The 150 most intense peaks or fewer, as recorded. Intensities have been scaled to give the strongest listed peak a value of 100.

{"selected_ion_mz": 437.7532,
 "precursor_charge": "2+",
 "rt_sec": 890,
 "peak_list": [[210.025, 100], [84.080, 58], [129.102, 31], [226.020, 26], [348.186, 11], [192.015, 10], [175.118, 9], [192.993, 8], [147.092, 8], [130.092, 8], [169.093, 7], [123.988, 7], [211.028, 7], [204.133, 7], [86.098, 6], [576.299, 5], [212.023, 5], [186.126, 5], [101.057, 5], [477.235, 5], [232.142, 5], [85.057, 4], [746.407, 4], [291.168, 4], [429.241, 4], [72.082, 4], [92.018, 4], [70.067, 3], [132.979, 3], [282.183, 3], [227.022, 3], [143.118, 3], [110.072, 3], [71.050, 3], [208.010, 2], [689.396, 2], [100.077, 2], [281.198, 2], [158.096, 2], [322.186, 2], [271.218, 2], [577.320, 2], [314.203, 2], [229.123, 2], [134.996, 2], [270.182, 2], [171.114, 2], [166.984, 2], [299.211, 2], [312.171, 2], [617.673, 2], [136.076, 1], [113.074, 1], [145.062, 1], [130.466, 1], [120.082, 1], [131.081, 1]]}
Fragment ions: y2 = 204.133; y3 = 291.168; y4 = 348.186; y5 = 477.235; y6 = 576.299; y7 = 689.396; y8 = 746.407; b2 = 186.126; b3 = 299.211; y1-H2O = 129.102; b3-H2O = 281.198; b3-NH3 = 282.183; a3 = 271.218; precursor-NH3^2 = 429.241; Imm-V = 72.082; Imm-L/I = 86.098
Proposed sequence: KGIVEGSGK
Assignment confidence: 99%
Modifications: none
Explained intensity: 23%
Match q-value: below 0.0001
Organism: Streptococcus pneumoniae
Order not shown by the fragments: G8-K9

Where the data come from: The study's record names Streptococcus pneumoniae TIGR4 and Streptococcus pneumoniae D39. The sample: strain: TIGR4; genotype: wild type; material: cell lysate; extract: size-exclusion fractions 4-5, >10 kDa, SDS-PAGE band. Proteins were cut into peptides with trypsin. The mass spectrometer was Q Exactive HF.